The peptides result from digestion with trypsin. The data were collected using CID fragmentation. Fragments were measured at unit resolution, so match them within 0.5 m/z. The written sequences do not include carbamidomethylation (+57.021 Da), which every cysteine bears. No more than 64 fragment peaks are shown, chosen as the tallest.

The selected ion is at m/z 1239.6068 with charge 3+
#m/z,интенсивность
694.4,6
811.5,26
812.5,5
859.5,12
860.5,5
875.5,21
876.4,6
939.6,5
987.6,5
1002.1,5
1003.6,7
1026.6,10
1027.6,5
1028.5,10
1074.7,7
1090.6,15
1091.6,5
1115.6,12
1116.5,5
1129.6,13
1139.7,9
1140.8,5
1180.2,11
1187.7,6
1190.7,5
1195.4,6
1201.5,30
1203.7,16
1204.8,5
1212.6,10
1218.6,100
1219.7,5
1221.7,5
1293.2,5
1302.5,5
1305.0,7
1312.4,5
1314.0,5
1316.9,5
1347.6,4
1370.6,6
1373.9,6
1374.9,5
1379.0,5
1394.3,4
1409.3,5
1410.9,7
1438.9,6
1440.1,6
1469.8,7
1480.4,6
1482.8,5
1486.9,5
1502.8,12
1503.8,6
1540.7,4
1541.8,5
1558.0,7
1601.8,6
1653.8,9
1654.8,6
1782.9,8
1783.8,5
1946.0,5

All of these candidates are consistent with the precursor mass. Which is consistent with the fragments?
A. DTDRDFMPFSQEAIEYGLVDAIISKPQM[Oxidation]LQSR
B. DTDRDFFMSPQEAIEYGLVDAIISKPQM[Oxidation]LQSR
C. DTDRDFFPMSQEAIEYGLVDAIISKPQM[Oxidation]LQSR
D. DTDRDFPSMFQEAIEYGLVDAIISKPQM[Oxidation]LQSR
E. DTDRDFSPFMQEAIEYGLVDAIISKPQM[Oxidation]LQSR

Select B (DTDRDFFMSPQEAIEYGLVDAIISKPQM[Oxidation]LQSR).

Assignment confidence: 99%
Peak identities:
| m/z | ion |
|---|---|
| 694.4 | y12²⁺ |
| 875.5 | y7 |
| 876.4 | y7 iso1 |
| 1002.1 | b17²⁺ |
| 1003.6 | y8 |
| 1028.5 | b8 |
| 1090.6 | y9 |
| 1091.6 | y9 iso1 |
| 1115.6 | b9 |
| 1116.5 | b9 iso1 |
| 1129.6 | y29³⁺ |
| 1180.2 | y21-H2O²⁺ |
| 1201.5 | b21²⁺ or y31³⁺ |
| 1203.7 | y10 |
| 1204.8 | y10 iso1 |
| 1212.6 | b10 |
| 1316.9 | y11 |
| 1410.9 | y25²⁺ |
| 1469.8 | b12 |
| 1502.8 | y13 |
| 1503.8 | y13 iso1 |
| 1540.7 | b13 |
| 1541.8 | b13 iso1 |
| 1558.0 | y27²⁺ |
| 1601.8 | y14 |
| 1653.8 | b14 |
| 1654.8 | b14 iso1 |
| 1782.9 | b15 |
| 1783.8 | b15 iso1 |
| 1946.0 | b16 |